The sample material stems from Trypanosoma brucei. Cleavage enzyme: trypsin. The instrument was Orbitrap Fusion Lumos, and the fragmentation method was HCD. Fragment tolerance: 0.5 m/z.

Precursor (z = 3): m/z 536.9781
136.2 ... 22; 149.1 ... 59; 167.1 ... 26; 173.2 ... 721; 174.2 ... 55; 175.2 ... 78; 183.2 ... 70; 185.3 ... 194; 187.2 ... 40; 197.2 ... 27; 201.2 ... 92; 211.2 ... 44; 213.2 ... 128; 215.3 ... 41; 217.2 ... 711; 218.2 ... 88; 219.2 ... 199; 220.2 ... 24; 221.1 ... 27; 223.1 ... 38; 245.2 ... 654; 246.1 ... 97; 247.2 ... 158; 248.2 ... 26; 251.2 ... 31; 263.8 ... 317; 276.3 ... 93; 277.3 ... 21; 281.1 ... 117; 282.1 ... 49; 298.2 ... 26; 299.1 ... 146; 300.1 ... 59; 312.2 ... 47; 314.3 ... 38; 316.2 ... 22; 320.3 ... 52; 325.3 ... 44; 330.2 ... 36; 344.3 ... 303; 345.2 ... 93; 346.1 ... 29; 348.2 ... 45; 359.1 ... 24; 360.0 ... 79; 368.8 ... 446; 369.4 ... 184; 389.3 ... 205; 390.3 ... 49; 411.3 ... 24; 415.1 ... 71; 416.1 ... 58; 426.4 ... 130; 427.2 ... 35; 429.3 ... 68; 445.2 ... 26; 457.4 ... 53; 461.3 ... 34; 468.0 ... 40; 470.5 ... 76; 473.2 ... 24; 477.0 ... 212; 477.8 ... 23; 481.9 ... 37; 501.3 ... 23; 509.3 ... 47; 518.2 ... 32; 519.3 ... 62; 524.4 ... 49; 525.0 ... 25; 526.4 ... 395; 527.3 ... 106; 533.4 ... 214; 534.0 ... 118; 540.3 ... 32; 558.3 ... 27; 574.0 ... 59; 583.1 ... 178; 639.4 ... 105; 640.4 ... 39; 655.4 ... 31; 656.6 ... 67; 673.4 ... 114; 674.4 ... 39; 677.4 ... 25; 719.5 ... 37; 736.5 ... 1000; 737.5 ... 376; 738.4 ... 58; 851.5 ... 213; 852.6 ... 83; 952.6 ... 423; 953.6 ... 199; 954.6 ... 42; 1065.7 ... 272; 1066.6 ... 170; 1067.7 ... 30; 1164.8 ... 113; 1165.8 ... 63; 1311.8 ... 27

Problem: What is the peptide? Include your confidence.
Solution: SIPFVLTDPLHITR
Conf.: 0.99

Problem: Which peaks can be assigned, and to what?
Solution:
173.2 a2
175.2 y1
183.2 b2-18
201.2 b2
263.8 y4^2
276.3 y2
298.2 b3
368.8 y6^2
389.3 y3
390.3 y3 M+1
426.4 y7^2
445.2 b4
477.0 y8^2 or b9-18^2
509.3 y4-17
526.4 y4
527.3 y4 M+1
533.4 y9^2 or b10-18^2
583.1 y10^2
639.4 y5
640.4 y5 M+1
656.6 y11^2
719.5 y6-17
736.5 y6
737.5 y6 M+1
851.5 y7
852.6 y7 M+1
952.6 y8
953.6 y8 M+1
1065.7 y9
1066.6 y9 M+1
1164.8 y10
1165.8 y10 M+1
1311.8 y11

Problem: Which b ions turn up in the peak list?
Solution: b2, b3 and b4.

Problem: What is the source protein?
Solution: Uncharacterized protein (Tb07.5F10.840, Q57UM3), residues 1147 to 1160.

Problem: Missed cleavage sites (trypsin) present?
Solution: No, none.

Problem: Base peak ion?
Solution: mz=736.5; ion=y6; description=the last 6 residues (PLHITR), charge 1+